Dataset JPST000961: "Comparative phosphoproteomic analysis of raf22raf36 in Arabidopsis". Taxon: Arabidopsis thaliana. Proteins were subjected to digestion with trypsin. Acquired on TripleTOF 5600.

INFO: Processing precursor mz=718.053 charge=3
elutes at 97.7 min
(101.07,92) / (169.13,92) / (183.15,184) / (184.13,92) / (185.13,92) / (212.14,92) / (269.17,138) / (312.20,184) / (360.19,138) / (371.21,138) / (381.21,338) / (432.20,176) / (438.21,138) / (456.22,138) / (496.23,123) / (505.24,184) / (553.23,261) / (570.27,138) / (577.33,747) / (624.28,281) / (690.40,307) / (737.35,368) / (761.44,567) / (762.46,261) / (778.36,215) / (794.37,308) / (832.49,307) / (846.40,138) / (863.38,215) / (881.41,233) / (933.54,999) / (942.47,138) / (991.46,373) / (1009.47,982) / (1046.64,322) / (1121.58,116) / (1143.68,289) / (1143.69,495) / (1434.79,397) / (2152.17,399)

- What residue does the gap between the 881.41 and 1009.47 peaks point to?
  The separation is 128.06, consistent with glutamine (Q) at residue mass 128.06.

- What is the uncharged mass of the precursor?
  The expression (m/z − 1.00728) × 3 evaluates to 2151.137 Da.

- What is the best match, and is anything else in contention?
  NVDHSAIGSQPLTAALPVYAK
Reliability: firm

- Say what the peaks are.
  {"101.07": "imm Q", "185.13": "int AI", "381.21": "y3", "432.20": "b9-18^2+", "496.23": "b10-18^2+", "505.24": "b10^2+", "553.23": "b5", "577.33": "y5", "624.28": "b6", "690.40": "y6", "737.35": "b7", "761.44": "y7", "794.37": "b8", "832.49": "y8", "863.38": "b9-18", "881.41": "b9", "933.54": "y9", "991.46": "b10-18", "1009.47": "b10", "1046.64": "y10", "1143.68": "y11"}

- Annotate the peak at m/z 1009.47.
  The identity of the m/z 1009.47 peak is b10: the first 10 residues (NVDHSAIGSQ), charge 1+.